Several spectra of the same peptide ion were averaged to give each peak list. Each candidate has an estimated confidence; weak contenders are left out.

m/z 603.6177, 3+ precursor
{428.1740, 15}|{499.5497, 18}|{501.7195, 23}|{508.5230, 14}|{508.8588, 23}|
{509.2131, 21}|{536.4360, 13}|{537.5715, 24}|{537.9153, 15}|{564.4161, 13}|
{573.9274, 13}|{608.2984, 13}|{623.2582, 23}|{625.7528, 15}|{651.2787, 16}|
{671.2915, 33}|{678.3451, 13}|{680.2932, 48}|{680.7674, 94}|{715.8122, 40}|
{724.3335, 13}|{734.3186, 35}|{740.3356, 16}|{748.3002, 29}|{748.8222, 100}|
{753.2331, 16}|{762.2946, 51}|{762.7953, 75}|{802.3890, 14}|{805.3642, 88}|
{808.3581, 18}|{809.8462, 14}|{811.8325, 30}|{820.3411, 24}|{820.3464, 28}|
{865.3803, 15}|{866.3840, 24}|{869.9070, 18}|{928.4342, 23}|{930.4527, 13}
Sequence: AQLHDLEHGHYEMTK
Est. probability: 0.99
Also possible: none found
Modified residues: none; Elemental formula: C78H117N23O25S; Matched intensity: 35%; Backbone bonds with an ion: 9 of 14; Stretches of unproven order: A1-Q2, D5-L6, Y11-E12, M13-K15
Peak labels:
ion	m/z
y12+++	499.55
y8++	501.72
y5	671.29
b6	678.35
y11++	680.29
b12++	715.81
y12++	748.82
y13++	805.36
y6	808.36
y7	865.38

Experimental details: Sample origin: Zea mays. Acquired with CID fragmentation.